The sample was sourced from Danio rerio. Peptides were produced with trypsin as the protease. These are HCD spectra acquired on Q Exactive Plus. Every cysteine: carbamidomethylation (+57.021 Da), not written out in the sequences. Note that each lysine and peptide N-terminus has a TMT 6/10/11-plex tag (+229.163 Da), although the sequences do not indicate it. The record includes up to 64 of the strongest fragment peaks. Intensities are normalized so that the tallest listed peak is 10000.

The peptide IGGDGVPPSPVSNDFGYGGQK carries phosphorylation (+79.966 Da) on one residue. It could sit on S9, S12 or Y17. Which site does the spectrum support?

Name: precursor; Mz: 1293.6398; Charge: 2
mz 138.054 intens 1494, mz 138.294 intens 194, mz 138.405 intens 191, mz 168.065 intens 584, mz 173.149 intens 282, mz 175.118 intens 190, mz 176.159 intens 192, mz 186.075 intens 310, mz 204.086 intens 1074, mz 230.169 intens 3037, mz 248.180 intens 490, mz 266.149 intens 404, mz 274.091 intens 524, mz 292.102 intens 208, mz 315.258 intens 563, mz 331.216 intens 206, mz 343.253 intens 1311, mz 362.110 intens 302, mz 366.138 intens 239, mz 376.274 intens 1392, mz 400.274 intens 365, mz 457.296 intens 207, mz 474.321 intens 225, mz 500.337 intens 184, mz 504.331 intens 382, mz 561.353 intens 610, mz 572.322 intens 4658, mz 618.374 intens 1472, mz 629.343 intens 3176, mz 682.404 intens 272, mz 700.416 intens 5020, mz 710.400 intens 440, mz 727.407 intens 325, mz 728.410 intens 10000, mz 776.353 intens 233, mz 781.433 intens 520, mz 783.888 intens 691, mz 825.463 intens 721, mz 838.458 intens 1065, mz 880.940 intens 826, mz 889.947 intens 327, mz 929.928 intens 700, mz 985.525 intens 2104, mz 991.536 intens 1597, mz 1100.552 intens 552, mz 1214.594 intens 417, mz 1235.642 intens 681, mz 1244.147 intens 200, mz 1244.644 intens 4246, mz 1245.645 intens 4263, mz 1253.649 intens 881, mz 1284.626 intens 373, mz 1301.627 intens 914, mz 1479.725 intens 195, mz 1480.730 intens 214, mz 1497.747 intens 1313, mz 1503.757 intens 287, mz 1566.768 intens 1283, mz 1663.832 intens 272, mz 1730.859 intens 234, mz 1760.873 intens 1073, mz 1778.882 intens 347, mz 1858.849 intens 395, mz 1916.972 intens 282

IGGDGVPPS[+79.9663]PVSNDFGYGGQK, with S9 as the site. For y10 at 1301.627 and y12 at 1497.747, S9 gives a match and placement on S12 gives none. The observation of y6 at 838.458, y7 at 985.525 and y12 at 1497.747 is consistent with S9 and inconsistent with Y17.

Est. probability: 99%
Fragment ions: {"376.274": "y1", "504.331": "y2", "561.353": "y3", "618.374": "y4", "781.433": "y5", "838.458": "y6", "985.525": "y7", "1100.552": "y8", "1214.594": "y9", "1301.627": "y10", "1497.747": "y12", "1858.849": "y15", "929.928": "y15(2+)", "343.253": "b1", "400.274": "b2", "457.296": "b3", "572.322": "b4", "629.343": "b5", "728.410": "b6", "825.463": "b7", "1479.725": "y12-18", "1480.730": "y12-17", "1566.768": "y13-98", "783.888": "y13-98(2+)", "1663.832": "y14-98", "1760.873": "y15-98", "880.940": "y15-98(2+)", "1916.972": "y17-98", "710.400": "b6-18", "991.536": "b9-98", "1503.757": "b14-98", "315.258": "a1", "700.416": "a6", "1244.644": "parent-98(2+)", "1284.626": "parent-18(2+)", "362.110": "int. PPS[+79.9663]", "230.169": "intact tag"}